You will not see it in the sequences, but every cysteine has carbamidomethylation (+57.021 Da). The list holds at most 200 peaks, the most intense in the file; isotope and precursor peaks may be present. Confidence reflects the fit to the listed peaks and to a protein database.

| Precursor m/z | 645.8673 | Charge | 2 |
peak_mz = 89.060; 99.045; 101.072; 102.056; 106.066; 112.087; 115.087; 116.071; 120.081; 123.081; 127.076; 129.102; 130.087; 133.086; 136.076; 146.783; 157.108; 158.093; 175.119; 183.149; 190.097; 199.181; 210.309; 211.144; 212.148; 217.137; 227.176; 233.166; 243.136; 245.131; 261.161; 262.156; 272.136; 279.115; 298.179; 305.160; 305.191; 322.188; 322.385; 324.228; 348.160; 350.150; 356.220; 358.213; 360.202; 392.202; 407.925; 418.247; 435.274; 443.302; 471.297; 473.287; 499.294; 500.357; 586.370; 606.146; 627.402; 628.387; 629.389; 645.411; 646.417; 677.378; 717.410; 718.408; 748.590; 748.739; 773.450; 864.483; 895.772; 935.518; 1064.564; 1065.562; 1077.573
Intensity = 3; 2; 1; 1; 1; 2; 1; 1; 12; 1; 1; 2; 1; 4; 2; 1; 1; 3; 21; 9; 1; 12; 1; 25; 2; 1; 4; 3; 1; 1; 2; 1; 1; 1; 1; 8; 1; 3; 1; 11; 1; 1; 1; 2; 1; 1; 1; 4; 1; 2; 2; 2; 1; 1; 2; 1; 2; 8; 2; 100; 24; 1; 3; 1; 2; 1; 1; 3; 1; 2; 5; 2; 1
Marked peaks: y1+ +R (175.12), y3+ +AN (360.20), y4+ +L (473.29), y5+ +L (586.37), y6+ +M (717.41), y7+ +F (864.48), y8+ +A (935.52), y9+ +E (1064.56), b2+ +LI (227.18), b3+ +E (356.22), y1-H2O+ (157.11), y1-NH3+ (158.09), y2-NH3+ (272.14), a2+ (199.18), internal EAF (348.16), internal FML (392.20), imm E (102.06), imm R-NH3 (112.09), imm F (120.08), y6+ iso1 (718.41), y9+ iso1 (1065.56)
Potential peptides: {"LIEAFMLLANR": "confident, 99%"}
Mods: none | Matched intensity: 25% | Bonds covered: 8 of 10 | Protein: Exosome complex exonuclease RRP44 (PF3D7_1359300, Q8IDB6) | Residues: 799-809 | Species: Plasmodium falciparum

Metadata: The sample was prepared from Plasmodium falciparum 3D7. Sample details: genotype: episomal PfRbx1-myc expression; treatment: Myc-Trap immunoprecipitation; extract: anti-Myc immunoprecipitate eluate. Digested with trypsin. Spectra from Q Exactive HF, fragmentation method HCD.